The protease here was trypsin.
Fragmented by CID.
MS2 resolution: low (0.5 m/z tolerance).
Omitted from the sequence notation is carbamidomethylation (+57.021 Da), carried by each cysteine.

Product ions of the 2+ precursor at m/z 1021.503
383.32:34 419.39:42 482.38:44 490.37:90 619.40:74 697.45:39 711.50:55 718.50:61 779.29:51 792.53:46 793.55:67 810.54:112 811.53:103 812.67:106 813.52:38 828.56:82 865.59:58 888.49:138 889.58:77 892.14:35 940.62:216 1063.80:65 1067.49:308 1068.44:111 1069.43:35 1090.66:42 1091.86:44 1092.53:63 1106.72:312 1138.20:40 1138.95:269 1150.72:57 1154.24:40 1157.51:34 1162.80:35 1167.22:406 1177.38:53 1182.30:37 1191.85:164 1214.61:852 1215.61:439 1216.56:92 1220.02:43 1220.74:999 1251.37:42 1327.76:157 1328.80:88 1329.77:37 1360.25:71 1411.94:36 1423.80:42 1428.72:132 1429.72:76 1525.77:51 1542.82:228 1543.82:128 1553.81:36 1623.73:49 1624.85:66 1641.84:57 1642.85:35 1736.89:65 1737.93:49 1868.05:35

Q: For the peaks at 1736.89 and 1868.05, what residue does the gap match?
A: gap=131.16; residue=methionine (M); residue mass=131.04

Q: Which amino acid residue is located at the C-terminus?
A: That is arginine (R).

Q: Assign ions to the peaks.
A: 419.39: y3; 490.37: y4; 619.40: y5; 718.50: y6; 865.59: y7; 1067.49: y9; 1214.61: y10; 1327.76: y11; 1428.72: y12; 1542.82: y13; 1641.84: y14; 828.56: b8; 1090.66: b10; 1423.80: b13; 1623.73: b15; 1736.89: b16; 1868.05: b17; 1525.77: y13-NH3; 1624.85: y14-NH3; 812.67: y14-H2O^2; 383.32: b4-H2O; 482.38: b5-H2O; 697.45: b7-H2O; 810.54: b8-H2O; 1068.44: y9 M+1; 1215.61: y10 M+1; 1328.80: y11 M+1; 1429.72: y12 M+1; 1543.82: y13 M+1; 1642.85: y14 M+1; 1737.93: b16 M+1

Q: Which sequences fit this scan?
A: AETVVNTIFDSM(+15.99)VEALMR (confidence 0.99)

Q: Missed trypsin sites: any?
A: Zero missed sites.

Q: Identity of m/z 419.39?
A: That peak, m/z 419.39, is y3: the last 3 residues (LMR), charge 1+.

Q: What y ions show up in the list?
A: y3, y4, y5, y6, y7, y9, y10, y11, y12, y13 and y14.

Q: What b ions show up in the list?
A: b8, b10, b13, b15, b16 and b17.